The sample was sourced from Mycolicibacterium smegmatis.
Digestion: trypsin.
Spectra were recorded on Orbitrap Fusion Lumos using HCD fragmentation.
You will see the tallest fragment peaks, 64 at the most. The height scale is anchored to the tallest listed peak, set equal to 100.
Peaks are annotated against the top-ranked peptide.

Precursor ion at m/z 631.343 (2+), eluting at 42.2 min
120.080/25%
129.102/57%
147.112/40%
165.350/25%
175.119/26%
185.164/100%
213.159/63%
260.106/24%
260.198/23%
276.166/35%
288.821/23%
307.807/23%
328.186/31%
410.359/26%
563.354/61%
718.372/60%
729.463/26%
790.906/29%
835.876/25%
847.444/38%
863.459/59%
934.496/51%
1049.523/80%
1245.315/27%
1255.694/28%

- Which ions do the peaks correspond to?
  147.11,y1
260.20,y2
563.35,y5
863.46,y9
934.50,y10
1049.52,y11
213.16,b2
328.19,b3
129.10,y1-H2O
185.16,a2
120.08,immonium F

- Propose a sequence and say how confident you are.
  VLDAGGADGFVIK (99%)

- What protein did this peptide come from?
  Nitrilotriacetate monooxygenase component A (MSMEG_4085, A0QZM9), residues 350 to 362.

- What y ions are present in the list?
  y1, y2, y5, y9, y10 and y11.